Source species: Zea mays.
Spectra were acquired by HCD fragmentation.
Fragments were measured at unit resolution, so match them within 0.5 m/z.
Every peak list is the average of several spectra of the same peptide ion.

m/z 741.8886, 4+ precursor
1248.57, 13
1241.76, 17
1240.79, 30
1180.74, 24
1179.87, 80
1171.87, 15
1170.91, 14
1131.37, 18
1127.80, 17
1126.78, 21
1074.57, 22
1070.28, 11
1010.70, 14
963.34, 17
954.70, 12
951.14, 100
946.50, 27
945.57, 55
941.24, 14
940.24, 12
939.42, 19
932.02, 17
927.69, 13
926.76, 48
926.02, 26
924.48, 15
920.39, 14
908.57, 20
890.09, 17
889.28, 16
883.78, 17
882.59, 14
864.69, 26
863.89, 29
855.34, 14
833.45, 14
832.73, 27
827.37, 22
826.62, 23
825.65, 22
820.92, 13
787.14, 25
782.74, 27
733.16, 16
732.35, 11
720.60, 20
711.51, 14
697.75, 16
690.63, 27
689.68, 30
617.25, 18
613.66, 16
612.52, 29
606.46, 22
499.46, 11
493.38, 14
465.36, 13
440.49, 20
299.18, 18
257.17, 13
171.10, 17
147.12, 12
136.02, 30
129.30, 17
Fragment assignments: y1 +K = 147.12, y4 +RPV = 499.46, y5 +I = 612.52, y6 +V = 711.51, y7 +N = 825.65, y8 +T = 926.76, y10 +SL = 1126.78, y11 +N = 1240.79, y12 2+ +H = 689.68, y13 3+ +V = 493.38, y14 2+ +S = 782.74, y16 2+ +YY = 945.57, y18 2+ +EQ(deam) = 1074.57, y20 2+ +PN = 1179.87, y25 3+ = 951.14, b2 +LG = 171.10, b3 +Q = 299.18, b6 +AVH = 606.46, b17-H2O 2+ = 954.70, imm. Y = 136.02, y8 M+1 = 927.69, y11 M+1 = 1241.76
Candidate peptides: {"LGQAVHPNEQ(deam)YYSVHNSLTNVIRPVK": "55%", "LGQAVHPNEQYYSVHN(deam)SLTNVIRPVK": "25%", "LGQAVHPNEQYYSVHNSLTN(deam)VIRPVK": "10%", "LGQAVHPN(deam)EQYYSVHNSLTNVIRPVK": "5%"}